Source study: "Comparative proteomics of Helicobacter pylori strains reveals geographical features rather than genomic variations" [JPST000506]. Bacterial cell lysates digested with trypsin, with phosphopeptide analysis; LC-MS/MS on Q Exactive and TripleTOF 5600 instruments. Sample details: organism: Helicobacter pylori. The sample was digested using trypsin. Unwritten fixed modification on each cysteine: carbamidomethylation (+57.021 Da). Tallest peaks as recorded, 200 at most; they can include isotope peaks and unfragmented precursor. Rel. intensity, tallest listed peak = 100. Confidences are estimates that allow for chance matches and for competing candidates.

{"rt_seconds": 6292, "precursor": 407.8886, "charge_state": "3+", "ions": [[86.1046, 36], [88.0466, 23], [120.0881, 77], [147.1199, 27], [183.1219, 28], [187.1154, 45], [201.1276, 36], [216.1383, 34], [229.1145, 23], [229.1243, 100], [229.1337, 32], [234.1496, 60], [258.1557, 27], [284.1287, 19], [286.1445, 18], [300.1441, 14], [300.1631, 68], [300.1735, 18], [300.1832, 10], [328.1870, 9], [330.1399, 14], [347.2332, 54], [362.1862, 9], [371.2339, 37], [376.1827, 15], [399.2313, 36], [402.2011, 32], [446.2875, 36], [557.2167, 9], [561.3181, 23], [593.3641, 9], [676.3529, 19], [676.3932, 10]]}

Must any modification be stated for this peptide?
None.

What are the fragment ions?
234.15 (y2) | 347.23 (y3) | 446.29 (y4) | 561.32 (y5) | 676.35 (y6) | 229.11 (b2) | 300.16 (b3) | 399.23 (b4) | 216.14 (y2-H2O) | 201.13 (a2) | 371.23 (a4) | 402.20 (precursor-NH3+++) | 286.14 (internal DAV) | 328.19 (internal DVL)

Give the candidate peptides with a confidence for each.
#1 LDAVFDDVLSK 99%

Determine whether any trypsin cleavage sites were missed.
Zero missed sites.